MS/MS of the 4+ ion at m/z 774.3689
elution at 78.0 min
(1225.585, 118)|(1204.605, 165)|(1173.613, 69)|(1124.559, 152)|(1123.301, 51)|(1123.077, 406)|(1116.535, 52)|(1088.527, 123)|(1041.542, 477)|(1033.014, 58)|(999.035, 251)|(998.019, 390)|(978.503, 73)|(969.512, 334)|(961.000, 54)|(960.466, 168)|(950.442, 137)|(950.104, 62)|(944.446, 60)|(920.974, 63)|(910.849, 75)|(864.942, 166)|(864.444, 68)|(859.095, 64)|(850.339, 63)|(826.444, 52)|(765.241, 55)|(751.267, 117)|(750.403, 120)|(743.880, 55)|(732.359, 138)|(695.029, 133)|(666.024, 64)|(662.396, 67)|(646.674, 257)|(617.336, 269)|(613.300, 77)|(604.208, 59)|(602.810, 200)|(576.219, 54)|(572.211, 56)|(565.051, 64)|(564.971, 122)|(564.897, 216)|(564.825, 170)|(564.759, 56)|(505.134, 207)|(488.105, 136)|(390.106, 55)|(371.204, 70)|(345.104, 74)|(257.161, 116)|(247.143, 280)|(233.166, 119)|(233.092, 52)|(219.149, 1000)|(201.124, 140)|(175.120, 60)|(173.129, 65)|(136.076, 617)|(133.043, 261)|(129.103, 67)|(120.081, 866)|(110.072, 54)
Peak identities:
a2	219.15
imm(F)	120.08
imm(Y)	136.08
y19^2	1041.54
y20^2	1123.08
y18^2	998.02
y17^2	969.51
b2	247.14
imm(C(cam))	133.04
y17^3	646.67
int. C[Carbamidomethyl]NDD	505.13
y25^3 M+1	950.44
b6	751.27
int. NDD	345.10
y15^2	864.44
b7	850.34
y16^2	920.97
y25^3	950.10
y19-NH3^2	1033.01
int. C[Carbamidomethyl]ND	390.11
imm(H)	110.07
y17-NH3^2	961.00
b19-NH3^2	1116.54
Possible sequences:
1) FVC[Carbamidomethyl]NDDVYSGPLKFLHQDIDSGQGIRN	90%
Molecular formula: C135H204N38O44S
Matched intensity: 58%
Bonds covered: 8 of 26
Order taken from the database: F1-V2, C3-D6, K13-N27

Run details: Material from Homo sapiens was analysed. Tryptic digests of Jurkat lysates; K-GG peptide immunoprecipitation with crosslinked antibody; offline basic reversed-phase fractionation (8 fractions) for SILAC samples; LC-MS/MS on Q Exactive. The sample: strain: Jurkat; extract: K-GG peptide immunoprecipitation; method: SILAC triple labelling (light/medium/heavy), basic reversed-phase fractionation; fraction: basic reversed-phase fraction 6. Fragmented by HCD.